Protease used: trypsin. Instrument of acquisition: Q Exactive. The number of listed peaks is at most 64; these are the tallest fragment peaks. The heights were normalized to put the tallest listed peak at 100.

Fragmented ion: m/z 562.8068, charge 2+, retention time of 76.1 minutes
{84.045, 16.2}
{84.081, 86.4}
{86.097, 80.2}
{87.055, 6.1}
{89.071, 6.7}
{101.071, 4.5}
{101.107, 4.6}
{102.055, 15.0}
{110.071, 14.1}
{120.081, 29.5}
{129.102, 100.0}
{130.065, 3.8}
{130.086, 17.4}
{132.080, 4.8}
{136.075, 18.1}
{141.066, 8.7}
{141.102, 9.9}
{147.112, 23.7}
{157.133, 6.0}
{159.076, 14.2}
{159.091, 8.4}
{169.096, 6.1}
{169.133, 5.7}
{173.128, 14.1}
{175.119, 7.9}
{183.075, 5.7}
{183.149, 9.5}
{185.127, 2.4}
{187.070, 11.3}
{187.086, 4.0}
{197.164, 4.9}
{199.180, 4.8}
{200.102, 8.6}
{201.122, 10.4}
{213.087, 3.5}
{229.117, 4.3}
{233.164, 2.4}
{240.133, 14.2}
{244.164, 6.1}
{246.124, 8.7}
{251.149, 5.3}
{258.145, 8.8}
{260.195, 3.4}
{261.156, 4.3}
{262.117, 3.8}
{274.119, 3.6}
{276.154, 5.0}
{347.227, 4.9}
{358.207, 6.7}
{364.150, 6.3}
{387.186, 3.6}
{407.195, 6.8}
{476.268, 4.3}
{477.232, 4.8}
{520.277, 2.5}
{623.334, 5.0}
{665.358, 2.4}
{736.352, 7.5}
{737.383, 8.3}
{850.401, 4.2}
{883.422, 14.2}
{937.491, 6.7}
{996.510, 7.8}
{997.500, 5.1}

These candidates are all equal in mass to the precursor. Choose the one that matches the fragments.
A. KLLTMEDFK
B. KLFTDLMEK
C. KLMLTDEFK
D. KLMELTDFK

Answer: B, KLFTDLMEK. b and y ion matches: 3 for A, 7 for B, 3 for C and 4 for D.

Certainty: 0.99
Fragment annotation: 84.05 imm(E-H2O); 84.08 imm(K-NH3); 86.10 imm(L/I); 101.11 a1; 102.06 imm(E); 120.08 imm(F); 129.10 y1-H2O; 130.09 y1-NH3; 147.11 y1; 258.15 y2-H2O; 276.15 y2; 364.15 FTD internal; 407.20 y3; 477.23 LFTD internal; 520.28 y4; 736.35 y6; 883.42 y7; 996.51 y8